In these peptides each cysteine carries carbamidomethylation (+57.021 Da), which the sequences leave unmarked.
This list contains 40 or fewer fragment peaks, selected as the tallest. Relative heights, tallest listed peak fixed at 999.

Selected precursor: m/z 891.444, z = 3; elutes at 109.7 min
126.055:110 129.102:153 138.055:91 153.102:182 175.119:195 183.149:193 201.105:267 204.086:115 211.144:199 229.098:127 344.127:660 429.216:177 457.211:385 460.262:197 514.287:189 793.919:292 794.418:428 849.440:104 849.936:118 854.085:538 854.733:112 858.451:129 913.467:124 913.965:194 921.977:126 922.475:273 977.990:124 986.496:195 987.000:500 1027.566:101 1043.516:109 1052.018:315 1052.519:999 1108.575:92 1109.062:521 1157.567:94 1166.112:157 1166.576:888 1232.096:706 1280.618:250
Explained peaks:
344.127  internal-PMD
794.418  y13^2 13C
457.211  b4
1052.018  y17^2
793.919  y13^2
922.475  y15^2 13C
211.144  b2
460.262  y3
175.119  y1
986.496  y16^2
913.965  y15-NH3^2 13C
183.149  a2
514.287  y8^2
429.216  a4
921.977  y15^2
913.467  y15-NH3^2
977.990  y16-NH3^2
849.936  y14-NH3^2 13C
849.440  y14-NH3^2
1027.566  y8
1157.567  y19-NH3^2
Suggested sequence: IPMDIMEQQPFLSDNKPLDRER
Est. probability: 90%
Matched intensity: 44% | Protein's organism: Mus musculus

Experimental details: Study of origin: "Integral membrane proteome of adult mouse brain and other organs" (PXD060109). Organism(s): Mus musculus. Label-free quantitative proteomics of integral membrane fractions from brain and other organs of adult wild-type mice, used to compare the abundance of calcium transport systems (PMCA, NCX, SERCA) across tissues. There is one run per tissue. Sample details: genotype: wild type; material: kidney; extract: integral membrane fraction (carbonate-extracted); time: adult. Digestion protease: trypsin.